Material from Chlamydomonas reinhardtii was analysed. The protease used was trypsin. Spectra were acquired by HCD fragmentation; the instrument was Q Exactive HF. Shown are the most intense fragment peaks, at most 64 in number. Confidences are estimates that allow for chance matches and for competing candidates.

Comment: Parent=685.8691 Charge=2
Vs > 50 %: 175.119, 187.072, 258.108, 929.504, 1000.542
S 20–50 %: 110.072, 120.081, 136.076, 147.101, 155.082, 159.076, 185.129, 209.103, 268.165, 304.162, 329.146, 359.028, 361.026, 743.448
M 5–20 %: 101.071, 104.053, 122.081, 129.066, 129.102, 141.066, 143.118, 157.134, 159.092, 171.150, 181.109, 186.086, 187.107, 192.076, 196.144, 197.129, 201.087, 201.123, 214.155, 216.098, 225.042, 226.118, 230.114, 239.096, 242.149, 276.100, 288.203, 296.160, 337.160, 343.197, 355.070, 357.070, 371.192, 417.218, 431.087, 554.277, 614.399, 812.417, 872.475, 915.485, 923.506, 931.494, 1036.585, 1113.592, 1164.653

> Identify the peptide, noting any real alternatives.
GEALAGEEAAALLR
Confidence: 99%

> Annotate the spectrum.
a2 159.076 | y1 175.119 | b2 187.072 | a3 230.114 | int(LAG) 242.149 | b3 258.108 | y2 288.203 | a4 343.197 | b4 371.192 | y6 614.399 | y7 743.448 | y9 929.504 | y10 1000.542

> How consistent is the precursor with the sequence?
Calculated m/z 685.8673 implies an error of +2.6 ppm.

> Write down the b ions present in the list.
b2, b3 and b4.

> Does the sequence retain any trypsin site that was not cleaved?
Count: 0.

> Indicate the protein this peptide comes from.
Uncharacterized protein (CHLRE_01g009500v5, A0A2K3E5B6), residues 388 to 401.